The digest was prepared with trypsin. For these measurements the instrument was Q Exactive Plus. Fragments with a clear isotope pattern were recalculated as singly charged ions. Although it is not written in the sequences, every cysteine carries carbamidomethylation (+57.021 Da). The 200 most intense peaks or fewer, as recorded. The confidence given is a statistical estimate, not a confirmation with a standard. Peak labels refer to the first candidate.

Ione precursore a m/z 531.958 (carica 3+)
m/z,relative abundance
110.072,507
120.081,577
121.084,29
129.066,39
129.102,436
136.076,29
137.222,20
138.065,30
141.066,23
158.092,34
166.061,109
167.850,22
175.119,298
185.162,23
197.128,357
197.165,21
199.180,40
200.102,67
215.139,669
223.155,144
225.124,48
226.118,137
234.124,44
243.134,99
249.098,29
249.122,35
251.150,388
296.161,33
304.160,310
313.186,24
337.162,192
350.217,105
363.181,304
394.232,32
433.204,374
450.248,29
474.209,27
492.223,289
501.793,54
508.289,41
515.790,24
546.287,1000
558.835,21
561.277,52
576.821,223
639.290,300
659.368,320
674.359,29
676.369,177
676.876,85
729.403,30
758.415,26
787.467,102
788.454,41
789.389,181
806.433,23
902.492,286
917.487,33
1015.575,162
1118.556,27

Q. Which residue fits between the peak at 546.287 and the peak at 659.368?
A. They sit 113.081 apart, and that matches leucine or isoleucine (L/I) (residue mass 113.084).

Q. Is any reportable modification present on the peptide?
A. None.

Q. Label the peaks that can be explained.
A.
y1+: 175.119
y2+: 304.160
y3+: 433.204
y4+: 546.287
y5+: 659.368
y6+: 787.467
y6++: 394.232
y7+: 902.492
y8+: 1015.575
y8++: 508.289
y9++: 576.821
y11++: 676.369
b2+: 243.134
y1-NH3+: 158.092
b2-H2O+: 225.124
b3-H2O+: 296.161
b5-H2O+: 561.277
b6-H2O+: 674.359
b7-H2O+: 789.389
b8-H2O+: 917.487
b9-H2O++: 515.790
a2+: 215.139
internal-AQ: 200.102
internal-HI-CO: 223.155
internal-HI: 251.150
internal-LAQ: 313.186
internal-AQH: 337.162
internal-LAQH: 450.248
immonium H: 110.072
y11++ M+1: 676.876

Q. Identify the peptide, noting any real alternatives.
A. ELAQHIDKLLEER [near certain]

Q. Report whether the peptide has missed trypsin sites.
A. Uncut after K8; total 1.

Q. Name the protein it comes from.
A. ABC transporter, ATP-binding protein (NVIE_2925, A0A060HVQ6), residues 232 to 244.

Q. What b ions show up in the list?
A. b2.